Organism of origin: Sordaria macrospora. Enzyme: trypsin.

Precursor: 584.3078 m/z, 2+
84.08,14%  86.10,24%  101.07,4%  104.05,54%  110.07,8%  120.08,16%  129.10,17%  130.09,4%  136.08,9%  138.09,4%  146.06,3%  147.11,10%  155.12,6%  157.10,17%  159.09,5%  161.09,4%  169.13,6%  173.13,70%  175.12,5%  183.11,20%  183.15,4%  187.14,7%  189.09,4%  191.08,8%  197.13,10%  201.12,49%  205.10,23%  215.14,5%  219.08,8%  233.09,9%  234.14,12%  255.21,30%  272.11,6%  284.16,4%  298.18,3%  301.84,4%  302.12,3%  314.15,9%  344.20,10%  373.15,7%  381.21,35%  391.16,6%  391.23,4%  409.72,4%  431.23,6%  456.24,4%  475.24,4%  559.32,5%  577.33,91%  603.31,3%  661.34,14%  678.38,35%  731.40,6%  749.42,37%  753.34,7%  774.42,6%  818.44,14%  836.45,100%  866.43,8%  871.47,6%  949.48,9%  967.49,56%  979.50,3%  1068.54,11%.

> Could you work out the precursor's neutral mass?
Computed: 1166.601 Da. Method: (m/z − 1.00728) × 2.

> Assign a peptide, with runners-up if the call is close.
#1 VTMSATPVFSK | 0.99

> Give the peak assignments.
84.08 imm(K-NH3)
104.05 imm(M)
120.08 imm(F)
129.10 y1-H2O
130.09 y1-NH3
147.11 y1
169.13 int. PV-CO
173.13 a2
183.11 b2-H2O
191.08 int. MS-CO
197.13 int. PV
201.12 b2
205.10 int. TM-CO
219.08 int. MS
233.09 int. TM
234.14 y2
298.18 int. TPV
314.15 b3-H2O
344.20 int. PVF
381.21 y3
391.16 int. TMSA
409.72 y8-H2O^2
431.23 int. PVFS
475.24 y9-H2O^2
559.32 y5-H2O
577.33 y5
678.38 y6
731.40 y7-H2O
749.42 y7
818.44 y8-H2O
836.45 y8
949.48 y9-H2O
967.49 y9
1068.54 y10